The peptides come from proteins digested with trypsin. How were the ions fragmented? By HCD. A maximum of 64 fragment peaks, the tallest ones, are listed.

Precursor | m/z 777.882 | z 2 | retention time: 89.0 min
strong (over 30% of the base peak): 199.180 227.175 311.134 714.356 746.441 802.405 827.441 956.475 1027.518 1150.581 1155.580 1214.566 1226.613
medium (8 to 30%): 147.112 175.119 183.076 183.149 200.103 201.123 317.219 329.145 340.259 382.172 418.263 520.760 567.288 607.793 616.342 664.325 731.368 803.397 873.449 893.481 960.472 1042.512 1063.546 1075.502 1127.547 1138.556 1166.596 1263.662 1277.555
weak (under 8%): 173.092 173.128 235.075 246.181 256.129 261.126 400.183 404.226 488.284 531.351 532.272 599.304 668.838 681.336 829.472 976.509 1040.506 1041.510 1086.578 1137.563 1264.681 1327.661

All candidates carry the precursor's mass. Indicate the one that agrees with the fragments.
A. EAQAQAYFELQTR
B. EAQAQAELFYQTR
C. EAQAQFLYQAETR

B

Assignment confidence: 99%
Fragment ions:
175.119 y1
404.226 y3
567.288 y4
714.356 y5
827.441 y6
956.475 y7
1027.518 y8
1155.580 y9
1226.613 y10
329.145 b3
400.183 b4
1137.563 y9-H2O
1138.556 y9-NH3
668.838 y11-H2O++
183.076 b2-H2O
311.134 b3-H2O
382.172 b4-H2O
173.092 a2